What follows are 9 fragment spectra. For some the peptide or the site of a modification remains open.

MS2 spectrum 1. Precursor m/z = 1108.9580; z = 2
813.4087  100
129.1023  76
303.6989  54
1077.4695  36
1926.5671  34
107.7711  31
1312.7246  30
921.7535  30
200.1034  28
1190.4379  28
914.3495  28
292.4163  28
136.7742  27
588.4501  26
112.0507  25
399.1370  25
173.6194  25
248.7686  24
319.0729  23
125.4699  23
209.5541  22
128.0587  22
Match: no confident match

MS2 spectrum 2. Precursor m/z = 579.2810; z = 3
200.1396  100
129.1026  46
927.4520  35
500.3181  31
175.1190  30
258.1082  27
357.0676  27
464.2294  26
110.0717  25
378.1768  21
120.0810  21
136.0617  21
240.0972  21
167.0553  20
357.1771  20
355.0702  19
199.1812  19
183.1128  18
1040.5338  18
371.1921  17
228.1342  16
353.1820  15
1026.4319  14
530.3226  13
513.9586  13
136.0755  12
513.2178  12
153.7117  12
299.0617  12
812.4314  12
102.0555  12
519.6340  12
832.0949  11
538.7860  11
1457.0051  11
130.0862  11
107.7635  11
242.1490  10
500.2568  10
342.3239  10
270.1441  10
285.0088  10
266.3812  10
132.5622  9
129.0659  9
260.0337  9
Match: no reliable match

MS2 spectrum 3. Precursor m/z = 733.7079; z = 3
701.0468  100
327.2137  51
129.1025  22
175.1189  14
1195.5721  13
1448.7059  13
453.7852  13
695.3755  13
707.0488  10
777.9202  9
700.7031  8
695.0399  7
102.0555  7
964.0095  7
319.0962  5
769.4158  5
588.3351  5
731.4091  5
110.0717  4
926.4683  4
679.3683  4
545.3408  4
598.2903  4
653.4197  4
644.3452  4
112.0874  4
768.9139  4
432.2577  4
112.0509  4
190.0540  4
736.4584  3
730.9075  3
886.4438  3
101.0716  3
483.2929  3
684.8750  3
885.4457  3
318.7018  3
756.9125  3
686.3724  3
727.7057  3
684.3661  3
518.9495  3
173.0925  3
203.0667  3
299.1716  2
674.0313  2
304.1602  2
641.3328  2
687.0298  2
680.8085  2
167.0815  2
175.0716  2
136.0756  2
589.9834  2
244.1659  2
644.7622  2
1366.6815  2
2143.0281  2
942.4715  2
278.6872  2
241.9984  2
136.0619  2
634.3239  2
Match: unidentified

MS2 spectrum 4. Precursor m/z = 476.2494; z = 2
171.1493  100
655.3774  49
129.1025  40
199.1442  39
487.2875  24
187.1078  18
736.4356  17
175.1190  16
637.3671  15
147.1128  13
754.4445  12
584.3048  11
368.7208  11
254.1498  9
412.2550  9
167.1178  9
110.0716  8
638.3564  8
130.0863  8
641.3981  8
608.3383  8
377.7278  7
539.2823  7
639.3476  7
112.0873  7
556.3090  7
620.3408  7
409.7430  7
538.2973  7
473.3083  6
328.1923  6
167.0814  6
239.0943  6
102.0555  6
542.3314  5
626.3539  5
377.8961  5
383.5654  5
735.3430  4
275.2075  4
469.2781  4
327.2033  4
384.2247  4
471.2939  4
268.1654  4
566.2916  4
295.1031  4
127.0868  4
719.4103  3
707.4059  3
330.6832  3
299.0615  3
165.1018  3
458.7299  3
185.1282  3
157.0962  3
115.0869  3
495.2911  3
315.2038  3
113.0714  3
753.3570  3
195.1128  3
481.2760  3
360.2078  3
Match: none found

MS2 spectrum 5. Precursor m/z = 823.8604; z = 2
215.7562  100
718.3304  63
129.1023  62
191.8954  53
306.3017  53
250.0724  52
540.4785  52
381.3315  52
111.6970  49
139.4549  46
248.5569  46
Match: none found

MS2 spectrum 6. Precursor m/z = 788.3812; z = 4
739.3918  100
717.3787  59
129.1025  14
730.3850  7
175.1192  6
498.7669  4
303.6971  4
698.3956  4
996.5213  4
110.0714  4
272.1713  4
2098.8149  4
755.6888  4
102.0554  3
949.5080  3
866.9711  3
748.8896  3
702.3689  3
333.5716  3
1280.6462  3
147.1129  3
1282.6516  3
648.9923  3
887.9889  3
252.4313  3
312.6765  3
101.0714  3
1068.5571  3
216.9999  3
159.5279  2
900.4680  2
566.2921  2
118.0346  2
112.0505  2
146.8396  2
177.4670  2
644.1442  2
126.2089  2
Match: unassigned

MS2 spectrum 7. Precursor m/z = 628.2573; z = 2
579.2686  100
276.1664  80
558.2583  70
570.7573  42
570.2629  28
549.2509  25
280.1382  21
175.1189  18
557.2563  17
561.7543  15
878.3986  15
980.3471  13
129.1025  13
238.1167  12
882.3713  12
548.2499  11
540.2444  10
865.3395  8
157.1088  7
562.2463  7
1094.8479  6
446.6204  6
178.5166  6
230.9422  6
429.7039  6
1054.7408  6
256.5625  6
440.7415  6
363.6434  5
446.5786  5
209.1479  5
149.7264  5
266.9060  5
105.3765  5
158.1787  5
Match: not identified

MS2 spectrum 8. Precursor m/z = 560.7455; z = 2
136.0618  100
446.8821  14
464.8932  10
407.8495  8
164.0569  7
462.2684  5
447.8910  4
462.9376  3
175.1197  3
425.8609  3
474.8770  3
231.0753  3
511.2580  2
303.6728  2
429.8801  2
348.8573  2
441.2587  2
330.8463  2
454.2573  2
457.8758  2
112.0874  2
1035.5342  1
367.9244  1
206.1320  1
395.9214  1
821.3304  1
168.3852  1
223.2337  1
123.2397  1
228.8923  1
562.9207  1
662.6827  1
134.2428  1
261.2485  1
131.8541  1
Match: unknown

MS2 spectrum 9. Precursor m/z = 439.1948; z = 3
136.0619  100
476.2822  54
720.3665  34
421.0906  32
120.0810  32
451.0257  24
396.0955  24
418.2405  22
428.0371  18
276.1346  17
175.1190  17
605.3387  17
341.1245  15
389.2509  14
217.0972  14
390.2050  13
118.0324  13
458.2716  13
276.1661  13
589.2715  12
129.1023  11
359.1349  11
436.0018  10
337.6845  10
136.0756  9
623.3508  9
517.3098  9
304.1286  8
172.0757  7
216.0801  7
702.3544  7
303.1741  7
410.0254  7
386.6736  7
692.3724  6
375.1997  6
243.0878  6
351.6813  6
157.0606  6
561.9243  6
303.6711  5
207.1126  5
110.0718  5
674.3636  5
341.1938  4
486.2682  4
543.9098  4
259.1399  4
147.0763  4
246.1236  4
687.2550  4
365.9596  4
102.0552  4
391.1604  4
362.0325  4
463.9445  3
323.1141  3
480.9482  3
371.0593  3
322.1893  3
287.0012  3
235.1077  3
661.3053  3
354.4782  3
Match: unidentified

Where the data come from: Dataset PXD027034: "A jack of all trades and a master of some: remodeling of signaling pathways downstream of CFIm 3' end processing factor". Sample source (organism): Homo sapiens. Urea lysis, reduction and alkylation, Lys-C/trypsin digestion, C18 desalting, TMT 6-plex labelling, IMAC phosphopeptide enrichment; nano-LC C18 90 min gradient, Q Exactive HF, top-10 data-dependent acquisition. Acquisition was done on Q Exactive HF.